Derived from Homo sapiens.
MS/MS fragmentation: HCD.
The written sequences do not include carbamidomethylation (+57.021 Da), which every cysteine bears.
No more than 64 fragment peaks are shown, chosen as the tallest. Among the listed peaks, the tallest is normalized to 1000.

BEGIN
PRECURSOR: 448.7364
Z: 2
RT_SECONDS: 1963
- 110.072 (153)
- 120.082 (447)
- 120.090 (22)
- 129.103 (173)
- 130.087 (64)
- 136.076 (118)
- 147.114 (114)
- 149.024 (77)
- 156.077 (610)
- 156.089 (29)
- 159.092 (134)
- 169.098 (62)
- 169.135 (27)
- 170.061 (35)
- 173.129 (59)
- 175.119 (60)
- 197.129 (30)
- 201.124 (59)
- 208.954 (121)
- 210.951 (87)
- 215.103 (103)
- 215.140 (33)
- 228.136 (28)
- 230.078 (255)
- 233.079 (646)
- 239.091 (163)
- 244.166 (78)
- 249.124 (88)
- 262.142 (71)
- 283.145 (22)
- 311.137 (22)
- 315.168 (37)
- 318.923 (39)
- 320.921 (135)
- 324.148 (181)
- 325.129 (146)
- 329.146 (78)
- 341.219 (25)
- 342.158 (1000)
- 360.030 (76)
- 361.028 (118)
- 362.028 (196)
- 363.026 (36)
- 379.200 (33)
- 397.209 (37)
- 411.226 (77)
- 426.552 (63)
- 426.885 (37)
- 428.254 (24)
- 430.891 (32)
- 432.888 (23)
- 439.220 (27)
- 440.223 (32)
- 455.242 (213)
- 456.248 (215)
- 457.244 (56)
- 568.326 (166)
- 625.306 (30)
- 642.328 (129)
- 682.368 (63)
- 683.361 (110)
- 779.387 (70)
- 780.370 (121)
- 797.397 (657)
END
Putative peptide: VN(+0.98)NLIWH
Conf.: 99%
Calculated mass: 895.4552 Da
Mass error: +3.4 ppm
Matched intensity: 49%
Bonds covered: 6 of 6
From protein: LIM/homeobox protein Lhx6 (LHX6, Q9UPM6)
Residues: 85-91
Residues the ladder does not order: none
Explained peaks: 156.077 y1+ | 342.158 y2+ | 455.242 y3+ | 568.326 y4+ | 682.368 y5+ | 797.397 y6+ | 215.103 b2+ | 329.146 b3+ | 324.148 y2-H2O+ | 780.370 y6-NH3+ | 311.137 b3-H2O+ | 440.223 precursor-NH3++ | 228.136 internal NL | 230.078 internal N(+0.98)N | 341.219 internal NLI | 456.248 internal N(+0.98)NLI | 110.072 imm H | 159.092 imm W